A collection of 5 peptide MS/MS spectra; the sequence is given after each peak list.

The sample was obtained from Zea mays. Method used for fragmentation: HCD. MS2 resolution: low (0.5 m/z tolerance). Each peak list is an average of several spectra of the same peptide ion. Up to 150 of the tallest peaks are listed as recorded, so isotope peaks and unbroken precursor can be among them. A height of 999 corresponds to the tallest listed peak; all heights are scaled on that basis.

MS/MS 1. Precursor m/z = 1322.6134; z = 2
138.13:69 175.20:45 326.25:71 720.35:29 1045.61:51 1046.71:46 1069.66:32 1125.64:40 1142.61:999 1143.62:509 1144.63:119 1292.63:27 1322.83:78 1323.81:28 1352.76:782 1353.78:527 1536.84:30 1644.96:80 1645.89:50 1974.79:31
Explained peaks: 175.20 y(1), 1142.61 y(10), 1352.76 y(12), 1644.96 y(14), 1974.79 y(17), 1292.63 b(11), 1125.64 y(10)-NH3, 326.25 b(3)-NH3, 1143.62 y(10) iso1, 1353.78 y(12) iso1, 1645.89 y(14) iso1
Likeliest peptide: NEVLVDNTDYEPLPGGEQIC[+57.0215]PER
Posterior probability: 90%

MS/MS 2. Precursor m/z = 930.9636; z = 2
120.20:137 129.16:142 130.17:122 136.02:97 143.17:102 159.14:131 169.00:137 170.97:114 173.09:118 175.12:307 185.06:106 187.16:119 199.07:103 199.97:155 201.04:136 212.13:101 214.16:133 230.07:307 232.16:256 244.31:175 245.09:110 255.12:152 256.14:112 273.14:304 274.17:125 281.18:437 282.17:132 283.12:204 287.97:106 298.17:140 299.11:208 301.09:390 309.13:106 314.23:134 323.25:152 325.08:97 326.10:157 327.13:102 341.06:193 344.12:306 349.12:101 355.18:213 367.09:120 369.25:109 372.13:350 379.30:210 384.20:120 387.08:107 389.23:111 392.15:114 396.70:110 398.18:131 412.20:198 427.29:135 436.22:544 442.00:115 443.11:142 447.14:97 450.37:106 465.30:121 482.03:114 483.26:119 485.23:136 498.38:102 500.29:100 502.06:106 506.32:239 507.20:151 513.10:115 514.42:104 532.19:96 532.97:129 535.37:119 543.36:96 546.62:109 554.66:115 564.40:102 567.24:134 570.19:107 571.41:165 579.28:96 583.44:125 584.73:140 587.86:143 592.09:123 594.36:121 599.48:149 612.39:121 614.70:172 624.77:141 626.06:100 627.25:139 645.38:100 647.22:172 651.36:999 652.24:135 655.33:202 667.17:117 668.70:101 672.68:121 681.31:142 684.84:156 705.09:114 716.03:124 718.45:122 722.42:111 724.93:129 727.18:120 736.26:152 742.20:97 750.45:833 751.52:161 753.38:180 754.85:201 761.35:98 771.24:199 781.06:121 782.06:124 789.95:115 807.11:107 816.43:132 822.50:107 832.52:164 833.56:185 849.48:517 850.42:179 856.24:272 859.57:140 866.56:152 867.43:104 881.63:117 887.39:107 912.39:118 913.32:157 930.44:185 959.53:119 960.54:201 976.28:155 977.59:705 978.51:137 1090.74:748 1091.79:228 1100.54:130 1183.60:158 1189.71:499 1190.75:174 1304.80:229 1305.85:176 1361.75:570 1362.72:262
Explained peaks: 175.12 y(1), 232.16 y(2), 379.30 y(3), 436.22 y(4), 564.40 y(5), 651.36 y(6), 750.45 y(7), 849.48 y(8), 977.59 y(9), 1090.74 y(10), 1189.71 y(11), 1304.80 y(12), 1361.75 y(13), 173.09 b(2), 230.07 b(3), 301.09 b(4), 372.13 b(5), 500.29 b(6), 214.16 y(2)-H2O, 959.53 y(9)-H2O, 960.54 y(9)-NH3, 212.13 b(3)-H2O, 283.12 b(4)-H2O, 355.18 b(5)-NH3, 483.26 b(6)-NH3, 655.33 b(8)-NH3, 753.38 b(9)-H2O, 273.14 a(4), 120.20 imm F, 652.24 y(6) iso1, 751.52 y(7) iso1, 850.42 y(8) iso1, 978.51 y(9) iso1, 1091.79 y(10) iso1, 1190.75 y(11) iso1, 1305.85 y(12) iso1, 1362.72 y(13) iso1
Likeliest peptide: N[+0.9840]GGAAQGDVLQVVSQGFGR
Posterior probability: 99%

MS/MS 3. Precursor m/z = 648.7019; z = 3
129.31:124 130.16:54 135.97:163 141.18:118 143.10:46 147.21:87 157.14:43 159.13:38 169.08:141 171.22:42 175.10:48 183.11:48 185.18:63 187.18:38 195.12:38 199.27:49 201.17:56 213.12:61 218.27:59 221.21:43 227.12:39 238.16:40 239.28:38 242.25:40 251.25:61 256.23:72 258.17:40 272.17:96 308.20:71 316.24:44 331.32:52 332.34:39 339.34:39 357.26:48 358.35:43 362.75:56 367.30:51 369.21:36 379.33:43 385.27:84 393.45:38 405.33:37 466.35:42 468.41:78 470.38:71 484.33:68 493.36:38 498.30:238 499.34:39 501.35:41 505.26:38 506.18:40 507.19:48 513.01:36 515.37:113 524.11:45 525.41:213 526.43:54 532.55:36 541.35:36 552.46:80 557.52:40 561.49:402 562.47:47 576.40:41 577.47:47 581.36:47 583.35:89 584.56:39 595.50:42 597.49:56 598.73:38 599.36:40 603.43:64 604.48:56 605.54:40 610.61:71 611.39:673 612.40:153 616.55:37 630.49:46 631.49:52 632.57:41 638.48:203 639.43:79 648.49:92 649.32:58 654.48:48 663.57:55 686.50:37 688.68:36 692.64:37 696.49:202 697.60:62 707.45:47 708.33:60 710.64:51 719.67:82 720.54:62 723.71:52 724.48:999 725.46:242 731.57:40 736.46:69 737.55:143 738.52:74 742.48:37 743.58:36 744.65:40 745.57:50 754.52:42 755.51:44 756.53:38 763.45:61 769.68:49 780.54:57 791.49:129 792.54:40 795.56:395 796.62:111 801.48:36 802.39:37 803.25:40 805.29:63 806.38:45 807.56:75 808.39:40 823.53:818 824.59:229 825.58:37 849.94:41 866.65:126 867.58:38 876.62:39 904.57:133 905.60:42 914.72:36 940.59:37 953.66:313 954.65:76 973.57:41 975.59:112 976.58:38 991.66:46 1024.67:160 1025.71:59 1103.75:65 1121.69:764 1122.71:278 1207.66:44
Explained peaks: 147.21 y(1), 218.27 y(2), 331.32 y(3), 468.41 y(4), 525.41 y(5), 638.48 y(6), 737.55 y(7), 866.65 y(8), 953.66 y(9), 1024.67 y(10), 1121.69 y(11), 561.49 y(11)²⁺, 272.17 b(2), 498.30 b(4), 611.39 b(5), 724.48 b(6), 823.53 b(7), 991.66 b(9), 1207.66 b(11), 583.35 a(5), 696.49 a(6), 795.56 a(7), 552.46 y(11)-H2O²⁺ or y(16)-H2O³⁺, 499.34 b(4) iso1, 526.43 y(5) iso1, 612.40 b(5) iso1, 639.43 y(6) iso1, 725.46 b(6) iso1, 738.52 y(7) iso1, 824.59 b(7) iso1, 867.58 y(8) iso1, 954.65 y(9) iso1, 1025.71 y(10) iso1, 1122.71 y(11) iso1
Likeliest peptide: RDPEILVPASEVLGHLAK
Posterior probability: 99%

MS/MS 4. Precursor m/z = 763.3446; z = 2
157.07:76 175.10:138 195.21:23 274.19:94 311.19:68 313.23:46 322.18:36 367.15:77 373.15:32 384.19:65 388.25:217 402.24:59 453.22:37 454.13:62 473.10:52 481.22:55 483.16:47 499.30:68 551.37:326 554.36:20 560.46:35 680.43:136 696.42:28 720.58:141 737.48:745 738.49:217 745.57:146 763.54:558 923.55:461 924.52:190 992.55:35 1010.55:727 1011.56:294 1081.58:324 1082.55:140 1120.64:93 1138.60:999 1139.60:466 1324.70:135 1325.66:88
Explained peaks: 175.10 y(1), 274.19 y(2), 551.37 y(5), 680.43 y(6), 737.48 y(7), 923.55 y(8), 1010.55 y(9), 1081.58 y(10), 1138.60 y(11), 1324.70 y(12), 388.25 b(3), 157.07 y(1)-H2O, 453.22 y(8)-H2O²⁺, 992.55 y(9)-H2O, 1120.64 y(11)-H2O, 499.30 b(5)-NH3, 738.49 y(7) iso1, 924.52 y(8) iso1, 1011.56 y(9) iso1, 1082.55 y(10) iso1, 1139.60 y(11) iso1, 1325.66 y(12) iso1
Likeliest peptide: NSWGASWGEGGYVR
Posterior probability: 99%

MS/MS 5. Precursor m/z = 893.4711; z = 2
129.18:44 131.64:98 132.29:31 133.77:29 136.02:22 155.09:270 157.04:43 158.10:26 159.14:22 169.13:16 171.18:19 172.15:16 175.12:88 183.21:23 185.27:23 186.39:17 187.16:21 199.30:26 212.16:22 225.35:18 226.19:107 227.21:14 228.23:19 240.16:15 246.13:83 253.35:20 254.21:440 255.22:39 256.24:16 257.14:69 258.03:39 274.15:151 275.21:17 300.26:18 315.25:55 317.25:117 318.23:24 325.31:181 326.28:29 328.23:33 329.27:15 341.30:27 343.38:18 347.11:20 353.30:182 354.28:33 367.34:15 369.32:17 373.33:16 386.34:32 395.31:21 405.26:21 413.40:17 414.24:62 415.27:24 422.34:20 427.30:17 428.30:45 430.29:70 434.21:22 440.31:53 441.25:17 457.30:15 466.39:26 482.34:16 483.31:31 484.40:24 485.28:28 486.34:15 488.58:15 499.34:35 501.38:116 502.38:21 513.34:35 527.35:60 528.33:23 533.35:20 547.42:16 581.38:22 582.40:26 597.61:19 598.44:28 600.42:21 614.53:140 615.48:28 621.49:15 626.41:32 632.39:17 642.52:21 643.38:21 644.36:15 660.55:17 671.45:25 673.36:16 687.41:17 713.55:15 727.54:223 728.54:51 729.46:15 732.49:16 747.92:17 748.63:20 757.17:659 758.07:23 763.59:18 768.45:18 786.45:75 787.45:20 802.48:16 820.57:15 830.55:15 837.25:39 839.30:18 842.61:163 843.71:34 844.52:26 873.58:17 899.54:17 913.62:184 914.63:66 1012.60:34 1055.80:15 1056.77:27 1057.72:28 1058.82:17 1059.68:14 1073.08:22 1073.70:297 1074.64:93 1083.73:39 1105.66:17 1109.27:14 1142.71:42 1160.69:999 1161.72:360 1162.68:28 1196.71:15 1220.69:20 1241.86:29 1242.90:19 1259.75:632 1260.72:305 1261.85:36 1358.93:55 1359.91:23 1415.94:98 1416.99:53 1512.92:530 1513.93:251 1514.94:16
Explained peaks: 175.12 y(1), 317.25 y(3), 430.29 y(4), 501.38 y(5), 614.53 y(6), 727.54 y(7), 842.61 y(8), 913.62 y(9), 1073.70 y(10), 1160.69 y(11), 1259.75 y(12), 1358.93 y(13), 1415.94 y(14), 1512.92 y(15), 757.17 y(15)²⁺, 274.15 b(2), 428.30 b(4), 527.35 b(5), 626.41 b(6), 483.31 y(5)-H2O, 1142.71 y(11)-H2O, 353.30 b(3)-H2O, 499.34 a(5), 598.44 a(6), 246.13 y(2) or a(2), 354.28 b(3)-H2O iso1, 502.38 y(5) iso1, 528.33 b(5) iso1, 615.48 y(6) iso1, 728.54 y(7) iso1, 843.71 y(8) iso1, 914.63 y(9) iso1, 1074.64 y(10) iso1, 1161.72 y(11) iso1, 1260.72 y(12) iso1, 1359.91 y(13) iso1, 1416.99 y(14) iso1, 1513.93 y(15) iso1
Likeliest peptide: LC[+57.0215]PGVVSC[+57.0215]ADILAIAAR
Posterior probability: 99%